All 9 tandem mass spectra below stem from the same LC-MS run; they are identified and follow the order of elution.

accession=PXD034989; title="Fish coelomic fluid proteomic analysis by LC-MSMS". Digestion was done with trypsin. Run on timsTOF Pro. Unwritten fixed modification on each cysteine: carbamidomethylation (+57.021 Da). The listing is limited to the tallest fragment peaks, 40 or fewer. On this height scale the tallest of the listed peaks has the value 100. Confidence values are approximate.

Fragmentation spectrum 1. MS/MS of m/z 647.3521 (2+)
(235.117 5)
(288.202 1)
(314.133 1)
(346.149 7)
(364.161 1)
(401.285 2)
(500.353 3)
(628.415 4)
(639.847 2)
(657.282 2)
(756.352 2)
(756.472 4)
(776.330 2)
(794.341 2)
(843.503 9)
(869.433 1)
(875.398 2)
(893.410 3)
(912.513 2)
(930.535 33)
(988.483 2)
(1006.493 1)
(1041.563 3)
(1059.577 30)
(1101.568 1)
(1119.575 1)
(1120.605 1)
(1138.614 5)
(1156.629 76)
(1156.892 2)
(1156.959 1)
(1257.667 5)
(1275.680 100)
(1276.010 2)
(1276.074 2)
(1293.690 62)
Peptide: HPESSQQVILR, very high
Elemental formula: C55H92N18O18
Calculated monoisotopic mass: 1292.6837 Da
Order taken from the database: none
Annotation:
* 235.12 = b2
* 288.20 = y2
* 314.13 = int(PES)
* 346.15 = b3-H2O
* 364.16 = b3
* 401.29 = y3
* 500.35 = y4
* 628.42 = y5
* 657.28 = int(PESSQQ)
* 756.47 = y6
* 776.33 = b7-H2O
* 794.34 = b7
* 843.50 = y7
* 875.40 = b8-H2O
* 893.41 = b8
* 930.54 = y8
* 988.48 = b9-H2O
* 1006.49 = b9
* 1041.56 = y9-H2O
* 1059.58 = y9
* 1101.57 = b10-H2O
* 1119.58 = b10
* 1138.61 = y10-H2O
* 1156.63 = y10
* 1293.69 = p

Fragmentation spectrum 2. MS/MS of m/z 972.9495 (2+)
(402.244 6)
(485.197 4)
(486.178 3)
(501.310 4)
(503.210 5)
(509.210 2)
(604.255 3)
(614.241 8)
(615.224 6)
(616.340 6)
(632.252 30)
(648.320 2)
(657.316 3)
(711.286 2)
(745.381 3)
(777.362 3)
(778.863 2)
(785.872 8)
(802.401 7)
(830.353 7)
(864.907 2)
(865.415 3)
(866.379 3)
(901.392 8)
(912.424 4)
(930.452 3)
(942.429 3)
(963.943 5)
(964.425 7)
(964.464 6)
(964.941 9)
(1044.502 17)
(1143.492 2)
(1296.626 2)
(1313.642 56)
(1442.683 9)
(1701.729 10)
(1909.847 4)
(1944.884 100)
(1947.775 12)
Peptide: DTGTQEPTANQGEDVLNR, very high
Elemental formula: C77H125N25O34
Calculated monoisotopic mass: 1943.8821 Da
Order taken from the database: D1-T2, G3-T4, P7-T8, L16-R18
Annotation:
* 402.24 = y3
* 485.20 = b5-H2O
* 486.18 = b5-NH3
* 501.31 = y4
* 503.21 = b5
* 604.26 = a6
* 614.24 = b6-H2O
* 615.22 = b6-NH3
* 616.34 = y5
* 632.25 = b6
* 648.32 = y12-H2O++
* 657.32 = y12++
* 711.29 = b7-H2O
* 745.38 = y6
* 777.36 = y14-NH3++
* 785.87 = y14++
* 802.40 = y7
* 830.35 = b8
* 864.91 = y16++
* 865.42 = y16++ M+1
* 901.39 = b9
* 930.45 = y8
* 963.94 = p-H2O++
* 964.43 = p-NH3++
* 1044.50 = y9
* 1143.49 = b11
* 1296.63 = y12-NH3
* 1313.64 = y12
* 1442.68 = y13
* 1944.88 = p

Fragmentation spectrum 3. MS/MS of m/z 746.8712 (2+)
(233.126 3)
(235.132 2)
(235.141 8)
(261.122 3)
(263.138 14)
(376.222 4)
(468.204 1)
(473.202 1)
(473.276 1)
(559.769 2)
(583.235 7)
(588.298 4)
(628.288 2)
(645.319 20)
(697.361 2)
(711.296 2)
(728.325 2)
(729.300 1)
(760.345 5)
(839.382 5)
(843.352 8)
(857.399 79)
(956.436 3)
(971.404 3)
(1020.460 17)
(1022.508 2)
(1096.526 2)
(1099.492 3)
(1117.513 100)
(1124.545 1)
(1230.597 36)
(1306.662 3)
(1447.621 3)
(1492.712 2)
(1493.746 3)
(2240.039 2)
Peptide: YVIPYPDGPTDQK, very high
Elemental formula: C69H101N15O22
Calculated monoisotopic mass: 1491.7246 Da
Order taken from the database: Y1-V2, P9-K13
Annotation:
* 233.13 = int(PY-CO)
* 235.14 = a2
* 261.12 = int(PY)
* 263.14 = b2
* 376.22 = b3
* 468.20 = int(PDGPT)
* 473.20 = int(PYPD)
* 473.28 = b4
* 583.24 = int(PDGPTD)
* 588.30 = y5
* 628.29 = y6-NH3
* 645.32 = y6
* 760.35 = y7
* 839.38 = y8-H2O
* 857.40 = y8
* 1020.46 = y9
* 1099.49 = y10-H2O
* 1117.51 = y10
* 1230.60 = y11

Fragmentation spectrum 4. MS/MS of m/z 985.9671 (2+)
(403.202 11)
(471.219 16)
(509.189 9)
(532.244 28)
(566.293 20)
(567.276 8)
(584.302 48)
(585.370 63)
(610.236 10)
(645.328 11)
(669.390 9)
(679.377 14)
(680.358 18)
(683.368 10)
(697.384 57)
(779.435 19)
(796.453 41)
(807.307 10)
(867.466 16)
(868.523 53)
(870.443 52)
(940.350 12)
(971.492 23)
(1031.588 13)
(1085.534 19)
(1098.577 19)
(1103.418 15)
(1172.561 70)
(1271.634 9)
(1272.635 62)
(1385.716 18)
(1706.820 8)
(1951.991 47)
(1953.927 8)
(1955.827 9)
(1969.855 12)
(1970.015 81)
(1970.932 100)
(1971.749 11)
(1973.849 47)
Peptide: YTEDTSQDYPSVPTLVR, high
Elemental formula: C86H131N21O32
Calculated monoisotopic mass: 1969.9269 Da
Order taken from the database: Y1-T2, E3-D4, S6-D8, P10-V12, P13-R17
Annotation:
* 509.19 = b4
* 585.37 = y5
* 610.24 = b5
* 807.31 = b7-H2O
* 868.52 = y8
* 940.35 = b8
* 1031.59 = y9
* 1103.42 = b9
* 1706.82 = y15
* 1970.93 = p
Another precursor seems to contribute: ENINLIVSNTPQIENNR (2+, m/z 984.51): y3 403.20, b4 471.22, y4 532.24, b5 584.30, y5 645.33, b6 697.38, b7 796.45, y7 870.44, y8 971.49, y9 1085.53, b10 1098.58, y10 1172.56, y11 1271.63

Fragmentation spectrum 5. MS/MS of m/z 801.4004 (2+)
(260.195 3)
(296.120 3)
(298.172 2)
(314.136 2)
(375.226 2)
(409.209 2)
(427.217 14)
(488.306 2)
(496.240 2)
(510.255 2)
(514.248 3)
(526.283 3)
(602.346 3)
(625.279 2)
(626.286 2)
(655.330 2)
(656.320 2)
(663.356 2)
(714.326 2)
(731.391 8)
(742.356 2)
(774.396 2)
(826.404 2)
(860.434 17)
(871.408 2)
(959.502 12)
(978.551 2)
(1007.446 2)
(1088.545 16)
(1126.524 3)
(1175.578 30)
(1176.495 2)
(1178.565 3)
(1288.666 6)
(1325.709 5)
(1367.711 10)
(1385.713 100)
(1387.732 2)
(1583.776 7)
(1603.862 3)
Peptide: DTPLSEVEENLDLK, very high
Elemental formula: C68H112N16O28
Calculated monoisotopic mass: 1600.7832 Da
Order taken from the database: D1-T2, L13-K14
Annotation:
* 260.20 = y2
* 296.12 = b3-H2O
* 314.14 = b3
* 375.23 = y3
* 409.21 = b4-H2O
* 427.22 = b4
* 488.31 = y4
* 496.24 = b5-H2O
* 514.25 = b5
* 526.28 = int(PLSEV)
* 602.35 = y5
* 625.28 = b6-H2O
* 655.33 = int(PLSEVE)
* 731.39 = y6
* 742.36 = b7
* 860.43 = y7
* 871.41 = b8
* 959.50 = y8
* 1088.55 = y9
* 1175.58 = y10
* 1288.67 = y11
* 1367.71 = y12-H2O
* 1385.71 = y12

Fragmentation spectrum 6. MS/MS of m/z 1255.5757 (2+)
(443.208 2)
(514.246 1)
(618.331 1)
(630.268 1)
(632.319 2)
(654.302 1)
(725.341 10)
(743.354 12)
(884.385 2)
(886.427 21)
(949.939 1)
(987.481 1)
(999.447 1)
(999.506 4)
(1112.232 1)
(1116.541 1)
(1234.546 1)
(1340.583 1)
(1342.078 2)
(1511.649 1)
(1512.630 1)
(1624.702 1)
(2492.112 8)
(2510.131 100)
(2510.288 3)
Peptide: VDIDATQPFDYMDLPGDAGVDQK, high
Elemental formula: C109H164N26O40S
Calculated monoisotopic mass: 2509.1319 Da
Order taken from the database: V1-D4, T6-Q7, P8-F9, D10-D13, P15-K23
Annotation:
* 443.21 = b4
* 514.25 = b5
* 725.34 = b7-H2O
* 743.35 = b7
* 884.39 = y16++
* 886.43 = y9
* 987.48 = b9
* 999.51 = y10
* 1511.65 = b13
* 1624.70 = b14
* 2510.13 = p

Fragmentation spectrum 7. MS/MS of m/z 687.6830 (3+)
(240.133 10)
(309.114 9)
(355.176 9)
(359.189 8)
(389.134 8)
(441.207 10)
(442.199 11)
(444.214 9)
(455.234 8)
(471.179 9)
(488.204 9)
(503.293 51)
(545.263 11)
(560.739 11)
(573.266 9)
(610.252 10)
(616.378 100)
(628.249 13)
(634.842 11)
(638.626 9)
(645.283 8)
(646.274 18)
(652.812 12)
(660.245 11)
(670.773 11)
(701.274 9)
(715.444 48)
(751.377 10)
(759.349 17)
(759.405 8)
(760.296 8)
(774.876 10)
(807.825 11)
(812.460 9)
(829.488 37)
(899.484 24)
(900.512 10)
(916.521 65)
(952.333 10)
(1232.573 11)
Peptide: GSIESGDLSDAISNVLSQIR, high
Elemental formula: C85H145N25O34
Calculated monoisotopic mass: 2060.0386 Da
Order taken from the database: G1-D7, S9-I12, S17-R20
Annotation:
* 240.13 = b3-H2O
* 503.29 = y4
* 616.38 = y5
* 646.27 = b7
* 715.44 = y6
* 759.35 = b8
* 812.46 = y7-NH3
* 829.49 = y7
* 916.52 = y8
* 1232.57 = b13

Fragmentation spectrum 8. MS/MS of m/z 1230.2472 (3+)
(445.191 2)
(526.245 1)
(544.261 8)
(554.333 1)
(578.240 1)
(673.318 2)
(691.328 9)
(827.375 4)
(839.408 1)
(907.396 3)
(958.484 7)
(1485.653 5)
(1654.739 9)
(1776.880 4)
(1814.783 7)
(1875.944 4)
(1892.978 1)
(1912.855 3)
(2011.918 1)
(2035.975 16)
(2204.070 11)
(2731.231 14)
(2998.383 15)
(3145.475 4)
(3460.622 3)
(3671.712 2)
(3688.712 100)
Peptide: DISEVFPGIPDHLDAAVVCPAPDCEEDSVIFFK, high
Elemental formula: C165H246N38O54S2
Calculated monoisotopic mass: 3687.7113 Da
Order taken from the database: D1-I2, S3-E4, P7-I9, P10-A16, P20-A21, P22-V29, I30-K33
Annotation:
* 445.19 = b4
* 526.25 = b5-H2O
* 544.26 = b5
* 554.33 = y4
* 673.32 = b6-H2O
* 691.33 = b6
* 827.38 = y14++
* 839.41 = b16++
* 907.40 = y15++
* 958.48 = b9
* 1485.65 = y12
* 1776.88 = b17
* 1875.94 = b18
* 1912.86 = y16
* 2011.92 = y17
* 2035.98 = b19
* 2204.07 = b21
* 2731.23 = y24
* 2998.38 = y27
* 3145.48 = y28
* 3460.62 = y31
* 3688.71 = p

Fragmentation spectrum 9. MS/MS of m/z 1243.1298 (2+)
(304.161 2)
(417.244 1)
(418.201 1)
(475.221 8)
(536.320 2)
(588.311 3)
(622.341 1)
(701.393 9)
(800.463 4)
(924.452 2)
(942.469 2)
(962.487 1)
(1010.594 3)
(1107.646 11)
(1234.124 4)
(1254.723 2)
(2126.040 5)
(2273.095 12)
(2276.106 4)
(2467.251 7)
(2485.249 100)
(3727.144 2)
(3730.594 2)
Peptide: IVFGFGGTYECFPPLVLIGNER, very high
Elemental formula: C117H173N27O31S
Calculated monoisotopic mass: 2484.2512 Da
Order taken from the database: I1-V2, F5-Y9, E10-C11, P14-L15, E21-R22
Annotation:
* 304.16 = y2
* 417.24 = b4
* 418.20 = y3
* 475.22 = y4
* 588.31 = y5
* 701.39 = y6
* 800.46 = y7
* 924.45 = b9-H2O
* 942.47 = b9
* 1010.59 = y9
* 1107.65 = y10
* 1234.12 = p-H2O++
* 1254.72 = y11
* 2126.04 = y19
* 2273.10 = y20
* 2485.25 = p